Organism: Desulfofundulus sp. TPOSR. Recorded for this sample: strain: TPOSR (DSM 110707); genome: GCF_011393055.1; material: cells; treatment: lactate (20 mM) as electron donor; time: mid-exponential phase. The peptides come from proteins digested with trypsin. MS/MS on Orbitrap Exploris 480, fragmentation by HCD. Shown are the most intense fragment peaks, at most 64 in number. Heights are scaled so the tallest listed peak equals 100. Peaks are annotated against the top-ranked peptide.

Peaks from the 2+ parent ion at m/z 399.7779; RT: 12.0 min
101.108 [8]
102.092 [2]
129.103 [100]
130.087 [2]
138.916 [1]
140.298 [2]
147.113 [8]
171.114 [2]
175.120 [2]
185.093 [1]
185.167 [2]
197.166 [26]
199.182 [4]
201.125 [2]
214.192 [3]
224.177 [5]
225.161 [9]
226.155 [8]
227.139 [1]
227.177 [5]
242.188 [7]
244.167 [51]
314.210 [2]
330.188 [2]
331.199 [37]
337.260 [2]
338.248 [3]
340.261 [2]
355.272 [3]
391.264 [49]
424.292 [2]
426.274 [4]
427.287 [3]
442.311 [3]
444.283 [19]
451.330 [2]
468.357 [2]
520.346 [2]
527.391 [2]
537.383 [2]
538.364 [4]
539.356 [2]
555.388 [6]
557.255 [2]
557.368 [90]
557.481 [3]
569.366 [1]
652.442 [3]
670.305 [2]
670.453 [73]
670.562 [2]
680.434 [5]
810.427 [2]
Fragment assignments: 147.11: y1 | 244.17: y2 | 331.20: y3 | 444.28: y4 | 557.37: y5 | 670.45: y6 | 242.19: b2 | 355.27: b3 | 468.36: b4 | 555.39: b5 | 652.44: b6 | 129.10: y1-H2O | 130.09: y1-NH3 | 226.16: y2-H2O | 227.14: y2-NH3 | 426.27: y4-H2O | 539.36: y5-H2O | 224.18: b2-H2O | 225.16: b2-NH3 | 337.26: b3-H2O | 338.25: b3-NH3 | 451.33: b4-NH3 | 537.38: b5-H2O | 538.36: b5-NH3 | 101.11: a1 | 214.19: a2 | 527.39: a5 | 391.26: parent-NH3^2 | 185.09: internal SP | 199.18: internal II-CO | 201.13: internal IS | 227.18: internal II | 314.21: internal IIS | 340.26: internal III
Assignment: KIIISPK (prob. 99%)
Formula: C38H71N9O9 | Matched intensity: 89% | Bonds covered: 6 of 6 | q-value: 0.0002 | From protein: RNA-binding protein KhpB (khpB, A0A1M6D2K9) | Protein positions: 199-205 | Neutral mass: 797.541 Da | Order taken from the database: none